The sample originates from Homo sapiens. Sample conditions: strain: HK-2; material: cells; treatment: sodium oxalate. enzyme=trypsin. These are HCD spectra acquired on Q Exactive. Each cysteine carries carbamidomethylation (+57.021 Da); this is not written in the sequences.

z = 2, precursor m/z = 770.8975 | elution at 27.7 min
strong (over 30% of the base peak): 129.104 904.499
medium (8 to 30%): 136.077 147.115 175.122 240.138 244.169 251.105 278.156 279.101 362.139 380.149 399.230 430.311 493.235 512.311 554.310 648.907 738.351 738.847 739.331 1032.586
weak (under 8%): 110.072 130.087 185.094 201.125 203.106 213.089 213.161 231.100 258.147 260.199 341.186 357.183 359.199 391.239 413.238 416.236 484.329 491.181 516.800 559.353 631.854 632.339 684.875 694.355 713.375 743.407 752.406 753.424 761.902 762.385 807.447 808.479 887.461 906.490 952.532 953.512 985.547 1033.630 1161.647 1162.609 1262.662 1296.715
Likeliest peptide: DYTEKPLYENLR
Match confidence: 0.99
Mods: none; Formula: C69H105N17O23; Precursor error: +15.3 ppm; Intensity explained: 51%; Backbone bonds with an ion: 8 of 11; Source protein: Serine/threonine-protein kinase VRK1 (VRK1, Q99986); Species: Homo sapiens; Order not fixed by the main ion series: Y8-L11
Fragment ions:
904.50 → y7
380.15 → b3
240.14 → internal EK-H2O
251.11 → a2
279.10 → b2
1032.59 → y8
362.14 → b3-H2O
136.08 → immonium Y
175.12 → y1
1161.65 → y9
516.80 → y8++
491.18 → b4-H2O
761.90 → precursor-H2O++
713.38 → y11++
762.39 → precursor-NH3++
631.85 → y10++
807.45 → y6
203.11 → internal TE-CO
1262.66 → y10
359.20 → internal TEK
887.46 → y7-NH3
231.10 → internal TE
357.18 → internal ENL
341.19 → internal TEK-H2O
694.36 → y5
213.09 → internal TE-H2O
258.15 → internal EK